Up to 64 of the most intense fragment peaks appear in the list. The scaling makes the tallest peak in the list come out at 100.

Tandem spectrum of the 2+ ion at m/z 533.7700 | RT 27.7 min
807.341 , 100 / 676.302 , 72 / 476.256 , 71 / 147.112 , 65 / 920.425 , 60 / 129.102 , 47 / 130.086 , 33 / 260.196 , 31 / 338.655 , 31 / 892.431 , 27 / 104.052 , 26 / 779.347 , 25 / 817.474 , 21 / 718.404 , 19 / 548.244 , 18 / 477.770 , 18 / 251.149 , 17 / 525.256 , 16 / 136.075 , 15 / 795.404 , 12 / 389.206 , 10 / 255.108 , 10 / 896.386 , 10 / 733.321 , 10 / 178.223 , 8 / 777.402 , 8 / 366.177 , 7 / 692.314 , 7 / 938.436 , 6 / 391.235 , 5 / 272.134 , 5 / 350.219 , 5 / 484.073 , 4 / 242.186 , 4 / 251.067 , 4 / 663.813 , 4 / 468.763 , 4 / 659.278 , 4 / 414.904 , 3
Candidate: DRFEQMLK, near certain
Mods: none | Chemical formula: C46H75N13O14S | Calculated monoisotopic mass: 1065.5277 Da | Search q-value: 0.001 | Organism: Mycolicibacterium smegmatis | Neutral mass: 1065.525 Da
Ion assignments: imm. M at 104.052 | y(1)-H2O at 129.102 | y(1)-NH3 at 130.086 | y(1) at 147.112 | y(2)-H2O at 242.186 | b(2)-NH3 at 255.108 | y(2) at 260.196 | b(2) at 272.134 | b(5)++ at 338.655 | y(3) at 391.235 | y(7)++ at 476.256 | p-NH3++ at 525.256 | b(4) at 548.244 | b(5)-NH3 at 659.278 | b(5) at 676.302 | a(6) at 779.347 | y(6) at 795.404 | b(6) at 807.341 | a(7) at 892.431 | b(7) at 920.425

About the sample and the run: Origin (species): Mycolicibacterium smegmatis. Conditions of this sample: material: cells; genotype: CarD-FLAG; treatment: anhydrotetracycline induction; dose: 1 ng/mL anhydrotetracycline; time: exponential phase (6 h); medium: Middlebrook 7H9 with 0.2% glycerol and 0.05% Tween 80; extract: anti-FLAG immunoprecipitation eluate. Proteins were digested with trypsin. For these measurements the instrument was Orbitrap Fusion Lumos and fragmentation was done by HCD.